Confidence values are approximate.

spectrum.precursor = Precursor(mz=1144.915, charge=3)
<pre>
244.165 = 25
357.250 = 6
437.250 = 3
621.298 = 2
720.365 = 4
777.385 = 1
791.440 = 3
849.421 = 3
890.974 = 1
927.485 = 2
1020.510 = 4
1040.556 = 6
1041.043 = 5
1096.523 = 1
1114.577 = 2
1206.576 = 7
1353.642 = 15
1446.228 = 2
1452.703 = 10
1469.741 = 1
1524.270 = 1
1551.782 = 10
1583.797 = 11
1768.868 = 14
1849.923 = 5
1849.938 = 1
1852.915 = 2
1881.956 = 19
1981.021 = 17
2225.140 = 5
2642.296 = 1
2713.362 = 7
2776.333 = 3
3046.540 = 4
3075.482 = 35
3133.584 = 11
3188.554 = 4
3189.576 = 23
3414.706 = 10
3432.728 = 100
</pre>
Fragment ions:
244.165 → y2
357.250 → y3
791.440 → y6
1020.510 → y9
1206.576 → y11
1353.642 → y12
1452.703 → y13
1551.782 → y14
1849.938 → y17
2713.362 → y25
3046.540 → y28
3133.584 → y29
621.298 → b6
720.365 → b7
777.385 → b8
1583.797 → b15
849.421 → b16^2+
1768.868 → b17
1881.956 → b18
1981.021 → b19
1040.556 → b20^2+
2642.296 → b26
3189.576 → b30
3432.728 → precursor
Possible sequences: {"ALDSPHVGHVVREADNAIVVFGEGGDRYDIPK": "very high, 99%"}
Elemental formula: C151H234N44O48
Matched intensity: 78%
Backbone bonds with an ion: 16 of 31
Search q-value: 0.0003
From protein: Uncharacterized protein (NVIE_010650, A0A060HNZ6)
Observed mass: 3431.723 Da
Order not shown by the fragments: A1-D3, P5-H6, H9-D15, G22-E23, G24-D26, R27-D29, P31-K32

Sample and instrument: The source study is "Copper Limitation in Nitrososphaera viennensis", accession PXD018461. Biological source: Nitrososphaera viennensis EN76. Sample details: strain: EN76; material: cells; treatment: copper limitation (TETA chelator); time: 13 days; extract: TRIzol protein extract. Enzymatic digestion was performed using trypsin. Instrument of acquisition: Q Exactive Plus. Note that fragments of known charge are reported as if singly charged.